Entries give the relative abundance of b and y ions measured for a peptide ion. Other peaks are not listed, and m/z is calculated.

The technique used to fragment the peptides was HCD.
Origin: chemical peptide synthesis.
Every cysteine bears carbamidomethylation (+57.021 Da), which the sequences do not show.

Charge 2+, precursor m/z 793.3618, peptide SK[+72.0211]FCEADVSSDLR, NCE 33
175.119/287(y1) 288.155/999(b2)
288.203/663(y2) 435.224/331(b3)
490.262/78(y4) 496.238/63(y9^2)
577.294/284(y5) 676.362/381(y6)
791.389/316(y7) 862.427/375(y8)
991.469/386(y9)

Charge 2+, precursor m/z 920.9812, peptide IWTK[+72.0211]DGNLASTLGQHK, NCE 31
147.113/566(y1) 284.172/626(y2)
300.171/999(b2) 401.218/389(b3)
412.230/90(y3) 469.252/588(y4)
536.277/108(b9^2) 582.336/602(y5)
601.334/20(b4) 683.383/689(y6)
716.361/193(b5) 770.416/433(y7)
773.383/176(b6) 841.453/719(y8)
847.928/172(b15^2) 887.426/169(b7)
954.537/382(y9) 1068.580/152(y10)
1071.547/184(b9) 1125.601/765(y11)
1240.628/263(y12) 1372.711/31(b12)
1440.744/56(y13) 1541.792/64(y14)

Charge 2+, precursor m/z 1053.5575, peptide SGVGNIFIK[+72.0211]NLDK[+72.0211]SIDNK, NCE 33
145.061/61(b2) 147.113/227(y1)
244.129/310(b3) 261.156/493(y2)
301.151/92(b4) 376.183/384(y3)
415.194/373(b5) 489.267/211(y4)
528.278/412(b6) 576.299/543(y5)
675.346/155(b7) 776.415/531(y6)
891.442/514(y7) 1004.526/268(y8)
1118.569/752(y9) 1318.685/999(y10)
1431.769/485(y11) 1578.837/801(y12)
1691.921/68(y13)

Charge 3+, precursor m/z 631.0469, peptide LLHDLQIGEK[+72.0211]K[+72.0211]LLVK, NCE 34
147.113/618(y1) 227.175/343(b2)
240.134/43(b4^2) 246.181/388(y2)
359.265/271(y3) 360.706/84(b6^2)
364.234/176(b3) 436.794/73(y6^2)
472.349/310(y4) 479.261/419(b4)
586.368/38(y9^2) 592.345/423(b5)
672.465/501(y5) 720.404/999(b6)
833.488/222(b7) 872.582/373(y6)
890.509/114(b8) 1001.624/202(y7)
1019.552/160(b9) 1058.646/706(y8)
1171.730/96(y9) 1219.668/128(b10)
1419.784/36(b11)

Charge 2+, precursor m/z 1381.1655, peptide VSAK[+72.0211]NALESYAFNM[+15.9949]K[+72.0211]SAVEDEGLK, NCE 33
317.218/512(y3) 446.261/452(y4)
643.341/473(b6) 690.330/999(y6)
789.399/622(y7) 860.436/558(y8)
947.468/764(y9) 1555.731/425(y13)

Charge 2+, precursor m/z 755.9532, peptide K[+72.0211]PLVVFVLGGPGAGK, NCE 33
147.113/141(y1) 298.176/717(b2)
332.193/28(y4) 411.260/874(b3)
486.267/24(y6) 510.329/999(b4)
609.397/636(b5) 756.465/537(b6)
1025.639/31(b9)

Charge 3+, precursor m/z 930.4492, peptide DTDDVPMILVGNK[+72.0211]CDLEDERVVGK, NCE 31
147.113/73(y1) 204.134/59(y2)
217.082/190(b2) 303.203/3(y3)
332.109/103(b3) 402.271/19(y4)
447.136/406(b4) 522.788/3(y9^2)
546.204/138(b5) 558.372/15(y5)
687.415/55(y6) 774.297/3(b7)
802.442/42(y7) 845.907/66(y14^2)
929.932/15(b16^2) 931.484/999(y8)
1044.568/49(y9) 1051.966/16(b18^2)
1099.534/5(b10) 1159.595/55(y10)
1229.620/11(y21^2) 1270.598/2(b12)
1287.133/10(y22^2) 1519.742/2(y12)
1630.745/6(b14) 1690.807/6(y14)

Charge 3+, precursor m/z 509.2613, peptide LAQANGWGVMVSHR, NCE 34
156.593/7(y2^2) 175.119/344(y1)
185.128/209(b2) 249.643/26(y4^2)
312.178/95(y2) 313.187/101(b3)
315.163/101(y5^2) 364.697/21(y6^2)
384.224/21(b4) 393.208/64(y7^2)
399.210/549(y3) 486.248/76(y8^2)
498.278/532(y4) 514.758/90(y9^2)
629.319/999(y5) 728.387/195(y6)
785.409/766(y7) 971.488/127(y8)
1028.498/165(b10) 1028.509/165(y9)

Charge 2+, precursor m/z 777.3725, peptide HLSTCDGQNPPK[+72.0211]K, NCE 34
147.113/144(y1) 251.150/615(b2)
338.182/72(b3) 347.229/101(y2)
444.282/240(y3) 541.334/999(y4)
840.457/85(y7)